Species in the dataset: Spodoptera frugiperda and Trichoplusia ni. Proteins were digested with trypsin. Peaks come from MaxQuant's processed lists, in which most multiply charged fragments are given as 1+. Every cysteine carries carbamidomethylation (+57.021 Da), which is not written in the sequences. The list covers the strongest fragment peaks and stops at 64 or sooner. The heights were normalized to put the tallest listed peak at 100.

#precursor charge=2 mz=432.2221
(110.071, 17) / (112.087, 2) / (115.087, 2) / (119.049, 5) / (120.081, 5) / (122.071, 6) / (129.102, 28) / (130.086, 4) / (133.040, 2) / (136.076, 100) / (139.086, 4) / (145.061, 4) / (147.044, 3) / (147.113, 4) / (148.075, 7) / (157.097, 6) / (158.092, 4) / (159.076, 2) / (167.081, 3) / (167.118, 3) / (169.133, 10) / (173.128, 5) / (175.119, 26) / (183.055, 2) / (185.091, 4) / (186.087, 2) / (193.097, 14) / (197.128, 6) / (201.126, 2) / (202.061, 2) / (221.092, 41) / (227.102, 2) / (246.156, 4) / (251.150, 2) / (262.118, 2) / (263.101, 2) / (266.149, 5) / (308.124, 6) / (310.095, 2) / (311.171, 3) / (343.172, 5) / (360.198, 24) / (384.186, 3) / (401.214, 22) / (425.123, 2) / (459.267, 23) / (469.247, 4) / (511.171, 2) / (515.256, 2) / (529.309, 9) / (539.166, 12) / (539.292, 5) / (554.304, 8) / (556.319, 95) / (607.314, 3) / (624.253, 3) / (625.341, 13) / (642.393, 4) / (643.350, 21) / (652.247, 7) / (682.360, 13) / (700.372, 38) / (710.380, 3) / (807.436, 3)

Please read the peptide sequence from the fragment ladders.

The precursor at m/z 432.2221 with charge 2+ has a neutral mass of 862.430 Da.

The y series is read from the C-terminus and starts from water plus a proton (19.018):
y1 175.119: +156.101 = R
y2 246.156: +71.037 = A
y3 360.198: +114.042 = N
y4 459.267: +99.069 = V
y5 556.319: +97.052 = P
y6 643.350: +87.031 = S
y7 700.372: +57.022 = G
From the final y ion to the full peptide (MH+): 163.06 = Y

b ladder from the N-terminus, baseline proton = 1.007:
b2 221.092: +220.085 = possibly G + Y (order not shown)
b3 308.124: +87.032 = S

Match = YGSPVNAR, mass (calc.) = 862.430 Da.

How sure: 0.99
Identified fragments: 136.08: imm Y | 556.32: y(5) | 221.09: b(2) | 700.37: y(7) | 175.12: y(1) | 360.20: y(3) | 459.27: y(4) | 643.35: y(6) | 193.10: a(2) | 682.36: y(7)-H2O | 625.34: y(6)-H2O | 169.13: PV-CO internal | 157.10: SP-CO internal | 308.12: b(3) | 197.13: PV internal | 343.17: y(3)-NH3 | 539.29: y(5)-NH3 | 145.06: GS internal | 246.16: y(2) | 158.09: y(1)-NH3 | 185.09: SP internal | 311.17: PVN internal | 167.08: SP-H2O internal | 186.09: NA internal | 112.09: imm R-NH3